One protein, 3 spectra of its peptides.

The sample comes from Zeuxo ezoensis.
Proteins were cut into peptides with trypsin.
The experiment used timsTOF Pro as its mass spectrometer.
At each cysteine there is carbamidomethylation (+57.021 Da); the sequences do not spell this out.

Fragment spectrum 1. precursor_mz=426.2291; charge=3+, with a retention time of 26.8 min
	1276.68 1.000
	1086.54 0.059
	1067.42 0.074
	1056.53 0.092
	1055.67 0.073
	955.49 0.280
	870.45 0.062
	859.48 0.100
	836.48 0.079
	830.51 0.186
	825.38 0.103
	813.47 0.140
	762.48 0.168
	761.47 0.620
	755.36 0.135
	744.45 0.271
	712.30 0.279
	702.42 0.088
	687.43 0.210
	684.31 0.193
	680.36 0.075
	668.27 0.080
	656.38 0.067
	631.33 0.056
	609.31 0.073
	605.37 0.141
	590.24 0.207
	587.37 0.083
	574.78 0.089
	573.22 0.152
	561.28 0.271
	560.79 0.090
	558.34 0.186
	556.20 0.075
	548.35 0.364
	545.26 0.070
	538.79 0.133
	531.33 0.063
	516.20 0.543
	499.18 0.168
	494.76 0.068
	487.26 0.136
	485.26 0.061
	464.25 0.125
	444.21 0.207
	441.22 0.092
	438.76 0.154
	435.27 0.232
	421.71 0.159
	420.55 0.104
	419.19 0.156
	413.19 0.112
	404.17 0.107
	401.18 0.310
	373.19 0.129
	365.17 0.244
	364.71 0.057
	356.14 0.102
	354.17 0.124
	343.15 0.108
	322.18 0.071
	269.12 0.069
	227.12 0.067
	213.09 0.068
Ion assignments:
322.18,y2 +FR
435.27,y3 +I
548.35,y4 +L
761.47,y6 +GR
438.76,y7 2+ +N[Deamidated]
560.79,y9 2+ +DE
401.18,b3 +RDE
516.20,b4 +N[Deamidated]
573.22,b5 +G
365.17,b6 2+ +R
421.71,b7 2+ +L
955.49,b8 +I
531.33,y4-NH3
687.43,y5-NH3
744.45,y6-NH3
859.48,y7-NH3
494.76,y8-NH3 2+
499.18,b4-NH3
556.20,b5-NH3
712.30,b6-NH3
825.38,b7-NH3
413.19,b7-NH3 2+
373.19,a3
420.55,precursor-NH3 3+
1276.68,precursor
Proposed sequence: RDEN[Deamidated]GRLIFR - very high, 99%

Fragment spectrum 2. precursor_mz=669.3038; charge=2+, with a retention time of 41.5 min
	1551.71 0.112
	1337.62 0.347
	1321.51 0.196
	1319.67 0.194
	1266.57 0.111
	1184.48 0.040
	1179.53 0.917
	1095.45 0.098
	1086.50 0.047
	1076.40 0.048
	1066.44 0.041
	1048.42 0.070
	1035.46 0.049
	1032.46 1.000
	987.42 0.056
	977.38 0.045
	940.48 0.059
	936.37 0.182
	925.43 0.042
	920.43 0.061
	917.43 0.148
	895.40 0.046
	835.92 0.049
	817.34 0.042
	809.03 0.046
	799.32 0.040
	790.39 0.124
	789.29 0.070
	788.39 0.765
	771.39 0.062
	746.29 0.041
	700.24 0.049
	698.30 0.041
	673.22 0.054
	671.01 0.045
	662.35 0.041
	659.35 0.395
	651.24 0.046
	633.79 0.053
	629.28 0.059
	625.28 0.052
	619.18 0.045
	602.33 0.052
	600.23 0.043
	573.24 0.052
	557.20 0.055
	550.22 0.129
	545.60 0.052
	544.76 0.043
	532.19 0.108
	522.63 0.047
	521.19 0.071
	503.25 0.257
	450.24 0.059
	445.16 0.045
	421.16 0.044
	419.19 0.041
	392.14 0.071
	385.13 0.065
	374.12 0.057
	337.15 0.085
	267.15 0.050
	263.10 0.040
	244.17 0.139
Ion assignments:
244.17,y2 +PK
602.33,y5 +VCV
659.35,y6 +G
788.39,y7 +E
917.43,y8 +E
1032.46,y9 +N[Deamidated]
1179.53,y10 +F
1266.57,y11 +S
633.79,y11 2+
550.22,b5
625.28,y11-NH3 2+
532.19,b5-H2O
817.34,b8-H2O
977.38,b9-H2O
263.10,internal FN[Deamidated]
374.12,internal N[Deamidated]EE
392.14,internal FN[Deamidated]E
521.19,internal FN[Deamidated]EE
Proposed sequence: ASFN[Deamidated]EEGVCVPK - very high, 99%

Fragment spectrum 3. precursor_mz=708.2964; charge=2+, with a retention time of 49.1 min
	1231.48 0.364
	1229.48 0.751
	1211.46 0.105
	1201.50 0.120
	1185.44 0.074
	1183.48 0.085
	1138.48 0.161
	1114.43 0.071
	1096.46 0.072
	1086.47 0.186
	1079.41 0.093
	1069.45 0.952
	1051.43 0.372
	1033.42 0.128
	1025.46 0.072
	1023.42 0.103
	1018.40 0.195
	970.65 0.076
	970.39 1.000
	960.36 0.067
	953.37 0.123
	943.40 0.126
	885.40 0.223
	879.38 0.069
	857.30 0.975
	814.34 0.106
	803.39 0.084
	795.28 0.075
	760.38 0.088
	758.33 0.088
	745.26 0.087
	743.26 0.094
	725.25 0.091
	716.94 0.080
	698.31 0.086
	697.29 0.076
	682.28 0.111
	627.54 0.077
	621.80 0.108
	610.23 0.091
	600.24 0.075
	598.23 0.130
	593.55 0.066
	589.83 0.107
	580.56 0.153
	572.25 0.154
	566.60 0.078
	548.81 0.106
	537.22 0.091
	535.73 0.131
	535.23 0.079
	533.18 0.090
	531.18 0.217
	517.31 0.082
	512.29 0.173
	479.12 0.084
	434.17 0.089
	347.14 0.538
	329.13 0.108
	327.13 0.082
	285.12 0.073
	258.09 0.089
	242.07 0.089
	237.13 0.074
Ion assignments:
347.14,y3 +CPA
885.40,y8
531.18,b5
743.26,b7 +PD
857.30,b8 +N
970.39,b9 +I
1069.45,b10 +V
1229.48,b11 +C
329.13,y3-H2O
610.23,b6-H2O
725.25,b7-H2O
953.37,b9-NH3
1051.43,b10-H2O
1211.46,b11-H2O
258.09,internal CP
Proposed sequence: DPGTCPDNIVCPA - very high, 99%

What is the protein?
Putative keratin-associated protein (A0A8K1W198).

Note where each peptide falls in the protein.
ASFNEEGVCVPK (84-95), DPGTCPDNIVCPA (96-108), RDENGRLIFR (490-499).

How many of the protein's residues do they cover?
They cover 6% of the protein, 35 of its 633 residues.